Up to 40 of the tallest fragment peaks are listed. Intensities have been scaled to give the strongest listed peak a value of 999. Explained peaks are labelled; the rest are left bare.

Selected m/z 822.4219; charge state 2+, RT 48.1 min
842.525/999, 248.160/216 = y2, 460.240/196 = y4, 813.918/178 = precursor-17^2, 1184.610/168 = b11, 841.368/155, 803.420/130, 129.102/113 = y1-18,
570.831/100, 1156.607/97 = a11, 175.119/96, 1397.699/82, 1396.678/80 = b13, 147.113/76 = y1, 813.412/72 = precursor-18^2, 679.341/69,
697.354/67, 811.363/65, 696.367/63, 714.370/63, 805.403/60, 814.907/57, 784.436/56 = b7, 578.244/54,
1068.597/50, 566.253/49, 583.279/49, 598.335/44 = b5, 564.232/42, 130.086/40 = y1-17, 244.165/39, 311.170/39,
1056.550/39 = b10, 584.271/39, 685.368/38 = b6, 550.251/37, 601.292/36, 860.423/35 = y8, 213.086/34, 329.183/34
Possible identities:
1) RDINVSVGSQQPDTK, probability 0.99
PTMs: none
Calculated mass: 1642.8275 Da
Error: +1.1 ppm
Matched intensity: 37%
Bonds covered: 7 of 14
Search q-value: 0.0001
Organism: Homo sapiens
Residues the ladder does not order: R1-V5, G8-Q10, P12-D13

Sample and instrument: Organisms in this study: Homo sapiens and Mus musculus. Cleavage enzyme: trypsin. Which instrument? Q Exactive.